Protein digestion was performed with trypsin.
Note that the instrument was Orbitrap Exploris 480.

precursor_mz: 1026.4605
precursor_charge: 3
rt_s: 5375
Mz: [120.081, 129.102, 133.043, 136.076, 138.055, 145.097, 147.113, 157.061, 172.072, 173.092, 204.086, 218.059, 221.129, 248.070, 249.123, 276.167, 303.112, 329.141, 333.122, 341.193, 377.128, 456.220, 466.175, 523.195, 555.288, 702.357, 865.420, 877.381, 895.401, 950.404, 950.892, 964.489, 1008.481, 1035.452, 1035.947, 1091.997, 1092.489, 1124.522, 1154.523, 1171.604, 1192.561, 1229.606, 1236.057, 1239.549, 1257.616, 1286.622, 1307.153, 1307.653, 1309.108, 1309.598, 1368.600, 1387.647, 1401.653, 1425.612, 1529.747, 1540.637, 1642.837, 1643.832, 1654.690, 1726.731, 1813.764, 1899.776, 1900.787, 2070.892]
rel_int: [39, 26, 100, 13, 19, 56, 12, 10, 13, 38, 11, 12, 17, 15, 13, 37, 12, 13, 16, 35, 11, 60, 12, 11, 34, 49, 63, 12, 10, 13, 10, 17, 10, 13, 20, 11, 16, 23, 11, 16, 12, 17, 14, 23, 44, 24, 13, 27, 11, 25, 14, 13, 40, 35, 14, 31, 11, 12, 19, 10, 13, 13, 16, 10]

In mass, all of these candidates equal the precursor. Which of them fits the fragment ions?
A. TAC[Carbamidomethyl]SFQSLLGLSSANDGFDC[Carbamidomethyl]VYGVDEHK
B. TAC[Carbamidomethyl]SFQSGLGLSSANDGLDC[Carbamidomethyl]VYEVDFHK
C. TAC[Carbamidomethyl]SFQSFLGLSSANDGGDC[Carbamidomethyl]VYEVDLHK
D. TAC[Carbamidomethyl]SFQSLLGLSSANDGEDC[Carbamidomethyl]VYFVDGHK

Final answer: D, TAC[Carbamidomethyl]SFQSLLGLSSANDGEDC[Carbamidomethyl]VYFVDGHK.

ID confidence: almost certain
Peak annotations:
120.081: immonium F
129.102: y1-H2O
133.043: immonium C(cam)
136.076: immonium Y
145.097: a2
147.113: y1
173.092: b2
248.070: int. C[Carbamidomethyl]S
333.122: b3
341.193: y3
456.220: y4
466.175: int. AC[Carbamidomethyl]SF
523.195: int. C[Carbamidomethyl]SFQ
555.288: y5
702.357: y6
865.420: y7
877.381: b8-H2O
895.401: b8
950.404: y17++
964.489: y8
1008.481: b9
1035.452: y19++
1035.947: y19++ isotope
1091.997: y20++
1124.522: y9
1239.549: y10
1368.600: y11
1425.612: y12
1540.637: y13
1654.690: y14
1899.776: y17
1900.787: y17 isotope